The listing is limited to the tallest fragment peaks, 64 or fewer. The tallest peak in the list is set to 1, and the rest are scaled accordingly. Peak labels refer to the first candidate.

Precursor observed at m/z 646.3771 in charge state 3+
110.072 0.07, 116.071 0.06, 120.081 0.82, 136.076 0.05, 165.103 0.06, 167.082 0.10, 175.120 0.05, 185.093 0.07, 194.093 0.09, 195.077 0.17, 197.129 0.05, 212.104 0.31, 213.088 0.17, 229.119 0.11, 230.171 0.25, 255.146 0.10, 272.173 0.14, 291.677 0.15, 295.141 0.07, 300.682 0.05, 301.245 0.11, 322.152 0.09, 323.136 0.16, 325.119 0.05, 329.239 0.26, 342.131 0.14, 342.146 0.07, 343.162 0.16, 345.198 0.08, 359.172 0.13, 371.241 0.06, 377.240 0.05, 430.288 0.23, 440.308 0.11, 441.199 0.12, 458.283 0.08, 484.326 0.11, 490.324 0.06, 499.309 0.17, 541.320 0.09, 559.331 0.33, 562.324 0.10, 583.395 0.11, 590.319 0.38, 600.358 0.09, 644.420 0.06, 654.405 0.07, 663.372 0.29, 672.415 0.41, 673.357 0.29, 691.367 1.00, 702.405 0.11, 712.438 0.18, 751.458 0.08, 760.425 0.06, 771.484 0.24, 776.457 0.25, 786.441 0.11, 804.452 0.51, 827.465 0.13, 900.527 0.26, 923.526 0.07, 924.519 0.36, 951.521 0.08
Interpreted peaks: y1+ +R 175.12 | y2+ +P 272.17 | y3+ +V 371.24 | y4+ +I 484.33 | y5+ +V 583.40 | y6+ +E 712.44 | y7+ +D 827.47 | y8+ +P 924.52 | b1+ +(tmt)-N(deam) 345.20 | b2+ +L 458.28 | b3+ +T 559.33 | b4+ +I 672.42 | b5+ +V 771.48 | b6+ +E 900.53 | y2-NH3+ 255.15 | b3-H2O+ 541.32 | b4-H2O+ 654.41 | a2+ 430.29 | a4+ 644.42 | PDE internal 342.13 | PDEV internal 441.20 | whole tag 230.17
Rank 1: (tmt)-N(deam)LTIVELPDEVIVPR (0.99)
Mods: a TMT 6/10/11-plex tag on the N-terminus and deamidation on N1 | Molecular formula: C85[13C]4H150N19[15N]O27 | Theoretical neutral mass: 1936.1084 Da | Backbone bonds with an ion: 14 of 14 | Source protein: Cystinosin (Ctns, P57757) | Precursor neutral mass: 1936.109 Da

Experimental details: The biological material was derived from Mus musculus. The study examines signaling changes underlying beta-cell dysfunction in obese diabetic db/db mice and their recovery toward a normal phenotype when moved from a hyperglycemic to a euglycemic environment. Pancreatic islets from db/db and wild-type mice were profiled by TMT-based quantitative phosphoproteomics and sialylated N-glycopeptide proteomics. Conditions of this sample: strain: C57BL/6J; material: pancreatic islets.